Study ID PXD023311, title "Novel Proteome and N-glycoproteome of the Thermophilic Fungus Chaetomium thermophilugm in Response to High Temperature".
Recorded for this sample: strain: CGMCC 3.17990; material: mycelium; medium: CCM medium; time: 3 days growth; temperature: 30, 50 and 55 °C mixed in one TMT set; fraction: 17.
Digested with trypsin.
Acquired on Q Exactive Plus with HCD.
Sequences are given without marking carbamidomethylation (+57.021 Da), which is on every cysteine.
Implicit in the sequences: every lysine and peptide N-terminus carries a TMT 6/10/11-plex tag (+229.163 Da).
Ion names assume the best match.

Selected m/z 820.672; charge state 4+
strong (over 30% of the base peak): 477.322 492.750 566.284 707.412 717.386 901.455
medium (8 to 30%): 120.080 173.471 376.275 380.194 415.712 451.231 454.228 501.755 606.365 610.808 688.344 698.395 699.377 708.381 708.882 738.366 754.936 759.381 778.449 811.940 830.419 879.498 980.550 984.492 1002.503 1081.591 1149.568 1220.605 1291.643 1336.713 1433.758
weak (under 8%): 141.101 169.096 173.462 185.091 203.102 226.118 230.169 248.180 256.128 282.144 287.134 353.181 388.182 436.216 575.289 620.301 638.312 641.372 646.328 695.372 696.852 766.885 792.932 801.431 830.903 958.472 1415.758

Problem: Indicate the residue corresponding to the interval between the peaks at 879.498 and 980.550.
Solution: The gap equals 101.052 and corresponds to threonine (T), which has a residue mass of 101.048.

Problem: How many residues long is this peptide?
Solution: 30 residues.

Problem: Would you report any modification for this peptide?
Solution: No, none.

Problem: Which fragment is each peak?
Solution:
- 120.08: imm. F
- 141.10: int. PA-CO
- 169.10: int. PA
- 185.09: int. PS
- 203.10: int. TT
- 226.12: int. QP
- 230.17: whole tag
- 256.13: int. PSA
- 282.14: int. PPS
- 287.13: int. TGQ
- 353.18: int. APPS
- 376.28: y1
- 388.18: int. TTGQ
- 454.23: int. PPSAT
- 477.32: y2
- 606.37: y3
- 688.34: b5
- 707.41: y4
- 708.38: y12-H2O++
- 708.88: y12-H2O++ iso1
- 717.39: y12++
- 759.38: b6
- 778.45: y5
- 801.43: y14++
- 830.42: b7
- 879.50: y6
- 901.46: b8
- 980.55: y7
- 984.49: b9-H2O
- 1002.50: b9
- 1081.59: y8
- 1149.57: b10
- 1220.61: b11
- 1291.64: b12
- 1336.71: y11
- 1415.76: y12-H2O
- 1433.76: y12

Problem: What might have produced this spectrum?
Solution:
1) EGSANAAATFAATTGQPAPPSATTTATETK [99%]

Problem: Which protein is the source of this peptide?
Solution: Translocation protein SEC62 (CTHT_0038490, G0S8L3, Chaetomium thermophilum), residues 370 to 399.

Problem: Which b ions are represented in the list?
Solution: b5, b6, b7, b8, b9, b10, b11 and b12.